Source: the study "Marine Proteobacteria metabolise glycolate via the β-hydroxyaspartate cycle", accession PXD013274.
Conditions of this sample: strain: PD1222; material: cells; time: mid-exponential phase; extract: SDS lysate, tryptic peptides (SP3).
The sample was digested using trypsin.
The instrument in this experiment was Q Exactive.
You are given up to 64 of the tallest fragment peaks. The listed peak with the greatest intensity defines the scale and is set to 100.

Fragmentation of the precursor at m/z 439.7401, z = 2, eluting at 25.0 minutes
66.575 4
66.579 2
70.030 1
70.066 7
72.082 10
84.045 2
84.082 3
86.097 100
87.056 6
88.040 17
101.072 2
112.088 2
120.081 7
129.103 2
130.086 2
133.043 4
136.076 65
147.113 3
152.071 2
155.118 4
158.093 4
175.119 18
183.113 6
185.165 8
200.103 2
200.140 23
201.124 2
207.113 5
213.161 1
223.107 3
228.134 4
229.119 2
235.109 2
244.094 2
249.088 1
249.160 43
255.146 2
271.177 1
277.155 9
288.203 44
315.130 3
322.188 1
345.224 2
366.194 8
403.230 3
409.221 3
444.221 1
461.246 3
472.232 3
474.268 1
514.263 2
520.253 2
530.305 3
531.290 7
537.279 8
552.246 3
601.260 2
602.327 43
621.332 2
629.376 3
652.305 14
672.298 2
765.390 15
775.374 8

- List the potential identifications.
  1. LYAQDIR	confident

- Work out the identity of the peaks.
  175.119 y1, 288.203 y2, 403.230 y3, 531.290 y4, 602.327 y5, 765.390 y6, 277.155 b2, 158.093 y1-17, 271.177 y2-17, 514.263 y4-17, 249.160 a2, 200.103 int. AQ, 201.124 int. DI-28, 207.113 int. YA-28, 229.119 int. DI, 235.109 int. YA, 244.094 int. QD, 315.130 int. AQD, 84.045 imm(Q-17), 86.097 imm(L/I), 88.040 imm(D), 101.072 imm(Q), 112.088 imm(R-17), 136.076 imm(Y)